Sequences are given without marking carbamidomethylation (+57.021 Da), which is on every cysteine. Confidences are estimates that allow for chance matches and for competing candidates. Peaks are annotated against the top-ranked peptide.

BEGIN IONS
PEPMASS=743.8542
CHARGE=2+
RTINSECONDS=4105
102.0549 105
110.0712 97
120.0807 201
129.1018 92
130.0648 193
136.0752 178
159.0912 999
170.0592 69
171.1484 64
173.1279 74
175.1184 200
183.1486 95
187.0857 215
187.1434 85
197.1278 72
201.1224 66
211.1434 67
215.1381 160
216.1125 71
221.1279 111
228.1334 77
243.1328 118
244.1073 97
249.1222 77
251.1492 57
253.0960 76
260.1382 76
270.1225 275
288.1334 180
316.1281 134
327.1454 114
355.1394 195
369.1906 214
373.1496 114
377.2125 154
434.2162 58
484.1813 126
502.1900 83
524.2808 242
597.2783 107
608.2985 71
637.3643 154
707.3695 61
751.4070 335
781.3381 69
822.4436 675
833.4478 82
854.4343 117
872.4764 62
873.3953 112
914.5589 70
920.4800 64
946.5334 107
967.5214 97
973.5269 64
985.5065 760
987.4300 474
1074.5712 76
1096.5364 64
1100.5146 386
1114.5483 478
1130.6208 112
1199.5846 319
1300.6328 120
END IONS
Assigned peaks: 102.05 a1, 120.08 imm. F, 136.08 imm. Y, 159.09 imm. W, 175.12 y1, 216.11 int. GW-CO, 221.13 int. FT-CO, 228.13 int. NL, 244.11 int. GW, 249.12 int. FT, 288.13 int. WE-CO, 316.13 int. WE, 355.14 b3-H2O, 373.15 b3, 377.21 y3, 484.18 b4-H2O, 502.19 b4, 524.28 y4, 637.36 y5, 751.41 y6, 822.44 y7, 985.51 y8, 1096.54 y9-H2O, 1114.55 y9, 1300.63 y10
Plausible peptides: {"EGWEYANLFTTR": "very strong, 99%"}
Modified residues: none; Calculated mass: 1485.6888 Da; Protein: Myoferlin-like (LOC116304566, A0A6P8ISL3)

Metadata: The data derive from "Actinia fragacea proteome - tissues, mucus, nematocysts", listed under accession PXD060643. Species sampled: Actinia fragacea. Experimental condition: material: nematocysts; extract: SDT buffer protein extract, trypsin digest. The digest was prepared with trypsin. MS/MS acquired on Q Exactive HF.